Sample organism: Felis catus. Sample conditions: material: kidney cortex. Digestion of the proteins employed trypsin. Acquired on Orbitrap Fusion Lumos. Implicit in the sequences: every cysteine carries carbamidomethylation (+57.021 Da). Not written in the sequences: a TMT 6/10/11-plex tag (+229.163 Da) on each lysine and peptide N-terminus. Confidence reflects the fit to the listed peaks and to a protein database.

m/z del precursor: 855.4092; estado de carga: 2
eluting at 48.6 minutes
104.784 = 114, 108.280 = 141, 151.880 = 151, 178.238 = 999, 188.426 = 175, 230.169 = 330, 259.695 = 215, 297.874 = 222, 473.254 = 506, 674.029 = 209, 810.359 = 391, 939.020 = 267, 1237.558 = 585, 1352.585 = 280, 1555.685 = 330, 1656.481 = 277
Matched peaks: whole tag = 230.17; b2 = 473.25; y7 = 810.36; y12 = 1237.56; y13 = 1352.59
Putative peptide: QDGGALEGSSCPFR (confidence 60%)
Neutral mass: 1708.804 Da